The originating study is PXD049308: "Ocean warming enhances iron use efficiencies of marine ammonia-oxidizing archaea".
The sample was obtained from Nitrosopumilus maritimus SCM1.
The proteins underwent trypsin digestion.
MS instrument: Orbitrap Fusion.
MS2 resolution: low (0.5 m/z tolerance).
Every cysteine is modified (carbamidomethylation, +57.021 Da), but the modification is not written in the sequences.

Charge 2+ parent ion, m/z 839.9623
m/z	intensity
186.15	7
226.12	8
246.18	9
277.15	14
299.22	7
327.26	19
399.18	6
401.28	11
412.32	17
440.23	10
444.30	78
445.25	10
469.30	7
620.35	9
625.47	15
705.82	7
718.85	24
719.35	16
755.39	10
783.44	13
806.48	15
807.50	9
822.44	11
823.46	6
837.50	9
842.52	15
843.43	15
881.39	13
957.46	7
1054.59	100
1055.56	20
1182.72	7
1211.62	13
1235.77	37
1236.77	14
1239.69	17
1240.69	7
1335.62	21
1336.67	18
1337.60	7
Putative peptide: IGVGIGKPDSPVDPTAR
Confidence: firm
Monoisotopic mass: 1677.9050 Da
Cleavages seen: 11 of 16
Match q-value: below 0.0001
Protein match: Geranylgeranyl reductase (Nmar_0631, A9A398)
Residues: 214-230
Protein's organism: Nitrosopumilus maritimus
Precursor neutral mass: 1677.910 Da
Residues the ladder does not order: G2-V3, P11-D13, P14-T15, A16-R17
Assigned peaks: y2 = 246.18, y4 = 444.30, y7 = 755.39, y8 = 842.52, y9 = 957.46, y10 = 1054.59, y11 = 1182.72, y12 = 1239.69, y12^2 = 620.35, y14^2 = 705.82, y16^2 = 783.44, b4 = 327.26, b5 = 440.23, b7 = 625.47, b9 = 837.50, b13 = 1235.77, a4 = 299.22, a5 = 412.32, a6 = 469.30, y4 M+1 = 445.25, y10 M+1 = 1055.56, b13 M+1 = 1236.77, y12 M+1 = 1240.69